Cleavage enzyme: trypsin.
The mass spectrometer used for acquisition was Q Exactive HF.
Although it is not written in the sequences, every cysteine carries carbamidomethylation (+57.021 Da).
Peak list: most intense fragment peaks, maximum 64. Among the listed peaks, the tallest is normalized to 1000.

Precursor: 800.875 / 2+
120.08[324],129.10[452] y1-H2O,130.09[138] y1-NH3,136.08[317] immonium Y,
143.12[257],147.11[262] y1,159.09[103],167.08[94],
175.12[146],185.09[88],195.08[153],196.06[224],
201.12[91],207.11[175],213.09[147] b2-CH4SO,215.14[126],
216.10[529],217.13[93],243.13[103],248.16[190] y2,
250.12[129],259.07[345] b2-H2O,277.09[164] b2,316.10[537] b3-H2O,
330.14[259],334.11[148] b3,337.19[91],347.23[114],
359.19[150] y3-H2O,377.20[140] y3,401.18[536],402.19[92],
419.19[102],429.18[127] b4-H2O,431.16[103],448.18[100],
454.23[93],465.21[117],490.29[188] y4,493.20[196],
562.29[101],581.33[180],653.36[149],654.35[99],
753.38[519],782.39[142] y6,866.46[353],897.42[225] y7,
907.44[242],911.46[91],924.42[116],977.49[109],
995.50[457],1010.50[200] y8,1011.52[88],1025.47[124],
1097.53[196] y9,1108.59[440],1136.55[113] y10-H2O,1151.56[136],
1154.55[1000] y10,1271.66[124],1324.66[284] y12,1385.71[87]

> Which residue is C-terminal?
That is lysine (K).

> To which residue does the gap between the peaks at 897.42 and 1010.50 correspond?
It works out to 113.08, which fits leucine or isoleucine (L/I) (residue mass 113.08).

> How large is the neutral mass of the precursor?
1599.735 Da, which is the difference m/z − 1.00728 multiplied by 2.

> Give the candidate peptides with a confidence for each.
EM[Oxidation]GIGSLDEYLETK
Probability correct: 99%